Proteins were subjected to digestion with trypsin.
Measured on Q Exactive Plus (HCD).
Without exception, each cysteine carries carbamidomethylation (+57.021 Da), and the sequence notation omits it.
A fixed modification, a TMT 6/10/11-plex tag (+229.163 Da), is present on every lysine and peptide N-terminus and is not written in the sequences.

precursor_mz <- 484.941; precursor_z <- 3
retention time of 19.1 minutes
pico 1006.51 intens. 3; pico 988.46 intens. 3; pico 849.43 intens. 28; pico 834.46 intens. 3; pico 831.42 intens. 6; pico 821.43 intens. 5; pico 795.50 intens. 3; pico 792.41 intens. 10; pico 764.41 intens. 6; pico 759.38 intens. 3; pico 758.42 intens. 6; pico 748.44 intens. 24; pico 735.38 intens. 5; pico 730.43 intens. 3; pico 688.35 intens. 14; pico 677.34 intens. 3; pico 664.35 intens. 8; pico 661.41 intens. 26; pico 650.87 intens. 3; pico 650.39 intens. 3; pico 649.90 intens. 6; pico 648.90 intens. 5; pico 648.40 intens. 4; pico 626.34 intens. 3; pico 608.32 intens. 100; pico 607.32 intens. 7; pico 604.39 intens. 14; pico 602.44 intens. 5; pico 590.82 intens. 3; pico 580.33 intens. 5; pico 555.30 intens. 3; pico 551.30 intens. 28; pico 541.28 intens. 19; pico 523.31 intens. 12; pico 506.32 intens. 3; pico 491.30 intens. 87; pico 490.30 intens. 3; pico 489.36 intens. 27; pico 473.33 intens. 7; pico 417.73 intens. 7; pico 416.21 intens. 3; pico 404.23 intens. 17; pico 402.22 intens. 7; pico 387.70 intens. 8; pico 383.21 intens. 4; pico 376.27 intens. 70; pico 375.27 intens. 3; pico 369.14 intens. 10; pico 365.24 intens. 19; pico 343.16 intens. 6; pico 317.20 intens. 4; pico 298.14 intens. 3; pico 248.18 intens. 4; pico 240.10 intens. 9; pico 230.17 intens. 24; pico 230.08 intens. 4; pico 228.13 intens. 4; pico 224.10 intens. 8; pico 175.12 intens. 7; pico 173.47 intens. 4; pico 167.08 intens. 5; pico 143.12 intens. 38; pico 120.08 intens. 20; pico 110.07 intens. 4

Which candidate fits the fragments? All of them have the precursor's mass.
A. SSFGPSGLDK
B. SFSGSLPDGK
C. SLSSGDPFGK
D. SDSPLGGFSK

Candidate A: SSFGPSGLDK. Matched b and y ions per candidate: 11 for A, 4 for B, 2 for C and 2 for D.

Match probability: 0.99
Peak annotations: y1 (376.27) | y2 (491.30) | y3 (604.39) | y4 (661.41) | y5 (748.44) | b1 (317.20) | b2 (404.23) | b3 (551.30) | b4 (608.32) | b6 (792.41) | b7 (849.43) | y5-H2O (730.43) | b7-H2O (831.42) | a3 (523.31) | a4 (580.33) | a6 (764.41) | a7 (821.43) | imm(F) (120.08) | cleaved tag (230.17)